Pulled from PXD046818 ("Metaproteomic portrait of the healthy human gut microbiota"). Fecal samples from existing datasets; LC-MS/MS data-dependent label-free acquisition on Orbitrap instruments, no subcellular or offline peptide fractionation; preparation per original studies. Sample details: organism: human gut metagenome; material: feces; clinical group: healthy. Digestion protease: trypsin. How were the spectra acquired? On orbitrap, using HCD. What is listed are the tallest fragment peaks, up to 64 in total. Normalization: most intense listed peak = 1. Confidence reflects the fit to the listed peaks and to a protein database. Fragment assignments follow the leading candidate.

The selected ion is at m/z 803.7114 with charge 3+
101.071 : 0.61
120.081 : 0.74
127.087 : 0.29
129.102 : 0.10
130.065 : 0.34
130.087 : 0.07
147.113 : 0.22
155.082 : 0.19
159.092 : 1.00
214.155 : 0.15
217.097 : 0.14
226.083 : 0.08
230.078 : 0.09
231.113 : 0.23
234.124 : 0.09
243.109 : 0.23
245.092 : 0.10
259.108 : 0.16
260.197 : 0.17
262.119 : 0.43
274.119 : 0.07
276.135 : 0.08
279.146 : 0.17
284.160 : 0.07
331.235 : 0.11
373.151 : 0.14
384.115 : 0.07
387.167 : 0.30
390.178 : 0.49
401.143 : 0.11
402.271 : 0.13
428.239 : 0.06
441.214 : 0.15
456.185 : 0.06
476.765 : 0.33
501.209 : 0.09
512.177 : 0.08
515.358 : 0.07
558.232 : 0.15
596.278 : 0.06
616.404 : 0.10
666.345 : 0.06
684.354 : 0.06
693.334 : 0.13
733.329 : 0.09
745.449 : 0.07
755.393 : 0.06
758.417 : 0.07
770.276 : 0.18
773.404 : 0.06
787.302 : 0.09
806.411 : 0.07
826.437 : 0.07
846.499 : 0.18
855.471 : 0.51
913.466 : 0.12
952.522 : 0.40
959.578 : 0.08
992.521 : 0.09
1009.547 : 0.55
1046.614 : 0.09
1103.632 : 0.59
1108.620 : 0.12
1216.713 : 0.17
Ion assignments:
y1	147.113
y2	260.197
y7	758.417
y8	855.471
y8 2+	428.239
y9	952.522
y9 2+	476.765
y10	1009.547
y11	1108.620
b2	259.108
b3	387.167
b4	501.209
b5	558.232
b7	787.302
y1-H2O	129.102
y1-NH3	130.087
y10-NH3	992.521
b7-NH3	770.276
a2	231.113
GP-CO internal	127.087
GP internal	155.082
ND internal	230.078
QN internal	243.109
FQ internal	276.135
NGND internal	401.143
PNNNGV internal	596.278
Imm-Q	101.071
Imm-F	120.081
Imm-W	159.092
Proposed peptide: (pyro)-QFQNGNDVNDWVGPPNNNGVIK [secure, 99%]
Explained intensity: 60% | Bond coverage: 12 of 21
Apparently also in the isolation window: FNQIGSLTETLAAIK (2+), giving b2 262.119, y3 331.235, b3 390.178, y4 402.271, y5 515.358, y6 616.404, y7 745.449, y8 846.499, y9 959.578, y10 1046.614, y11 1103.632, y12 1216.713